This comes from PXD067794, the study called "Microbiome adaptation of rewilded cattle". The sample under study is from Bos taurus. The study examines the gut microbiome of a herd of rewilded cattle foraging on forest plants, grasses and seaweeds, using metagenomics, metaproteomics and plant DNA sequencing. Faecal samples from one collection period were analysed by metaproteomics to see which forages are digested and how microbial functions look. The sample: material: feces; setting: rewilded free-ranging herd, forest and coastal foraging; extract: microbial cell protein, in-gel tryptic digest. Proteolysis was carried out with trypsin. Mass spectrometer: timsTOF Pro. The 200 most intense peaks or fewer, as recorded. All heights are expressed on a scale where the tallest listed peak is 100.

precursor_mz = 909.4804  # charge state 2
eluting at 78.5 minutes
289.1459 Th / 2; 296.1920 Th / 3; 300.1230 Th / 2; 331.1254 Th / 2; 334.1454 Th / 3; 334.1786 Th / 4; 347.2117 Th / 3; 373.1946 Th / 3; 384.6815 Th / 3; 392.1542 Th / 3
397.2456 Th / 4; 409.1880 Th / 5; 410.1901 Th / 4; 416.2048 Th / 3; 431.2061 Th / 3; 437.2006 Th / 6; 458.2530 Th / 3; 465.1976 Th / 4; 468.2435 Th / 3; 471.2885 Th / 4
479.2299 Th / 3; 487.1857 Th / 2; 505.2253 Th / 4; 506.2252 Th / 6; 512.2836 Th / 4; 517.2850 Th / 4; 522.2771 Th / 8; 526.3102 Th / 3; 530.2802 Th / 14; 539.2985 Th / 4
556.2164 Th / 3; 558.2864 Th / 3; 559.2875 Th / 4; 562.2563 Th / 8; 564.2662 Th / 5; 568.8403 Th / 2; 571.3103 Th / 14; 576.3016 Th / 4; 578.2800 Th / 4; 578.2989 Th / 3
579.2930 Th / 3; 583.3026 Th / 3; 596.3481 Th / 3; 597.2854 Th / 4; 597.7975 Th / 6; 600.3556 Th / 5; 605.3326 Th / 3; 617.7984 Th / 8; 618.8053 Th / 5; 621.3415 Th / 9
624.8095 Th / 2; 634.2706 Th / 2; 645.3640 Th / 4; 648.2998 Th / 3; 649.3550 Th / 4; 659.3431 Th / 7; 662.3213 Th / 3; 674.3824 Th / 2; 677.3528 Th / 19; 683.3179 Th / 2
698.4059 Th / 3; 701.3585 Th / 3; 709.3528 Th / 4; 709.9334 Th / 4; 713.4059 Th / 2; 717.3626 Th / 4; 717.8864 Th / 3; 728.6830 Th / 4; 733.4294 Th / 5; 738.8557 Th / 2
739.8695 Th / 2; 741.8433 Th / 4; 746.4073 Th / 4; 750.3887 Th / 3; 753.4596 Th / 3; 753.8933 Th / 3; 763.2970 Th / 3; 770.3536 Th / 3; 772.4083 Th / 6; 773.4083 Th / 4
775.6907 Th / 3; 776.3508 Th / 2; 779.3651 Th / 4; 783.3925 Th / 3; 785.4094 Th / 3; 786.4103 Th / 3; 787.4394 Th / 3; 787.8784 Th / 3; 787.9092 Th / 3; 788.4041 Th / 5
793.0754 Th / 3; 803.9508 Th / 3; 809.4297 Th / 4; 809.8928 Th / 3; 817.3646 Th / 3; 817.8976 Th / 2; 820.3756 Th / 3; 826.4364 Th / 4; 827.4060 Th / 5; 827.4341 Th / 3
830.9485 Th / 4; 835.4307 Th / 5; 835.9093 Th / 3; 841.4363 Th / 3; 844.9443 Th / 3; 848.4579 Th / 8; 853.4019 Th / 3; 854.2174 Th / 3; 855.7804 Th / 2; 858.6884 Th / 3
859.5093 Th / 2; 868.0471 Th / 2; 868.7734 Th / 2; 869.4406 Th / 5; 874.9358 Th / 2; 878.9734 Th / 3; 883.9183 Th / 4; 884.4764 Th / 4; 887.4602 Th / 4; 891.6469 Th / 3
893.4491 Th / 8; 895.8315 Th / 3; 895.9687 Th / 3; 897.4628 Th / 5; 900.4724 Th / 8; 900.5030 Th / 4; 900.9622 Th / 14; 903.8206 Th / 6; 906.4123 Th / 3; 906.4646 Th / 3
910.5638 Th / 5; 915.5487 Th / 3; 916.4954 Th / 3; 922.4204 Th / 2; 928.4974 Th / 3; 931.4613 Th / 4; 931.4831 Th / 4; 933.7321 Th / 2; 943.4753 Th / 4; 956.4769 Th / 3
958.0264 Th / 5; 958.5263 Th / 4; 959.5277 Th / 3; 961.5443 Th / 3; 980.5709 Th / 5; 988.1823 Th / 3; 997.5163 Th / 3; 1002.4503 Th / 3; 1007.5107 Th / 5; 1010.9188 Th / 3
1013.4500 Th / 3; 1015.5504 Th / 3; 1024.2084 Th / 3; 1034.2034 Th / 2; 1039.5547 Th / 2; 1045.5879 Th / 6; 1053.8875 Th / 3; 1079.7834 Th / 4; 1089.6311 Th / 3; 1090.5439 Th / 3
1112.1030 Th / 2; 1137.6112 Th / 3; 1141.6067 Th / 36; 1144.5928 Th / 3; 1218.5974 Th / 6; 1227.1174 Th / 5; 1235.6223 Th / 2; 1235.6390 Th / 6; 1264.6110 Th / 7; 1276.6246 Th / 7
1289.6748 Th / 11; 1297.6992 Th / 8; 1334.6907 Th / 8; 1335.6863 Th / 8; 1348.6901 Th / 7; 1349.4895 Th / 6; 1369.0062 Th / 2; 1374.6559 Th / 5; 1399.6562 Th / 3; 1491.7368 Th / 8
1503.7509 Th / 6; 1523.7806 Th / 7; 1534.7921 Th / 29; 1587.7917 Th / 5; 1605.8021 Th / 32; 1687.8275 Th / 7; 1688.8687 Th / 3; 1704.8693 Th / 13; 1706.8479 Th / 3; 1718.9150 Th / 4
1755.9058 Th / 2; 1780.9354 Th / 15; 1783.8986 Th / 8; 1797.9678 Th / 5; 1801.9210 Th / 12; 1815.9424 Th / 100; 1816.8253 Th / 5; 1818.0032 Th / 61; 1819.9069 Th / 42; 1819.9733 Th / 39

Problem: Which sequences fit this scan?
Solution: IVTTDFPLYFVIM[+15.9949]SR (confident, 99%)

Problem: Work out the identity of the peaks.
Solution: y9+ 1141.6067; y13+ 1605.8021; b6+ 677.3528; precursor-NH3++ 900.9622; b5+ 530.2802; y9++ 571.3103; y14+ 1704.8693; y5+ 621.3415; y4+ 522.2771; precursor-H2O++ 900.4724; y14-NH3+ 1687.8275; b6-H2O+ 659.3431; y13-H2O+ 1587.7917; y3+ 409.1880; internal PLYFVI 733.4294; internal TTDF 465.1976; a6+ 649.3550; b4-H2O+ 397.2456; y7+ 931.4831